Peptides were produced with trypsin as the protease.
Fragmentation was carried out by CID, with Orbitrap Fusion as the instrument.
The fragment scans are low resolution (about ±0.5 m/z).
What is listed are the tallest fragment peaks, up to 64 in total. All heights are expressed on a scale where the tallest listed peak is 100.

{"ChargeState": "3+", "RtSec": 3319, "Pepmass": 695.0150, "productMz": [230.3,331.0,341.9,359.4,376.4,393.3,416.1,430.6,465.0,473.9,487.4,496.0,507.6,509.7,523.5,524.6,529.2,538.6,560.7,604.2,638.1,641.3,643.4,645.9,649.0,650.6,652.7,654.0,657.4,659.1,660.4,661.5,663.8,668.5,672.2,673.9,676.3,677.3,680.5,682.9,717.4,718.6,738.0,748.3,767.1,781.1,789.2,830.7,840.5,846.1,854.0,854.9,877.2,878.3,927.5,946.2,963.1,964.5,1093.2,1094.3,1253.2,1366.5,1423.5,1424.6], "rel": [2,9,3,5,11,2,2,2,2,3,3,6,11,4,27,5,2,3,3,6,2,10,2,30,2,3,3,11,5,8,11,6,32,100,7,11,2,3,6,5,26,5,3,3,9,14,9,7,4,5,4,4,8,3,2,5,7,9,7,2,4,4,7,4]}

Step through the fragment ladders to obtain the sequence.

Given a precursor m/z of 695.0150 and a charge of 3+, the neutral mass equals 2082.023 Da.

y ladder, starting at 19.018 for water plus a proton, read from the C-terminus:
y1 376.4: +357.4 = K(+229.16)
y2 523.5: +147.1 = F
y3 660.4: +136.9 = H
y4 717.4: +57.0 = G
y5 830.7: +113.3 = L/I
Whole peptide (MH+) minus the last y ion: 1252.3 = residues not identified by this step

Starting from a proton (1.007), the b series reads from the N-terminus:
b1 393.3: +392.3 = Y with the terminal +229.16
b2 507.6: +114.3 = N
b ion 748.3: +240.7 = a gap (could be L/I + Q, in either order)
b ion 877.2: +128.9 = E
b ion 964.5: +87.3 = S
b ion 1423.5: +459.0 = residues not identified by this step
From: last b ion; to: whole peptide (MH+ - H2O); difference: 641.5 = residues not identified by this step

The complement of y 830.7 lies 288.8 from b 964.5: a gap (could be C(+57.02) + E, in either order)

The steps fix (+229.16)-YN[240.7]ES[288.8]LGHFK(+229.16), where a mass stands for residues that they leave open. L is written for L/I.

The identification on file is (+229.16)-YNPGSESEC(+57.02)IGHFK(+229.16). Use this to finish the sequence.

240.7 = PGS (calculated 241.106)
288.8 = EC(+57.02) (calculated 289.073)
Its calculated mass is 2082.025 Da, and the precursor gives 2082.023.

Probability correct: 99%
Peaks accounted for: y3 2+ or b4 2+ = 331.0 | y1 = 376.4 | b1 = 393.3 | b2 = 507.6 | y2 = 523.5 | y2 isotope = 524.6 | y3 = 660.4 | y9 2+ = 668.5 | y4 = 717.4 | y4 isotope = 718.6 | b5 = 748.3 | b12 2+ = 781.1 | y12 2+ = 789.2 | y5 = 830.7 | b6 = 877.2 | b6 isotope = 878.3 | b7 = 964.5 | b11 = 1423.5 | b11 isotope = 1424.6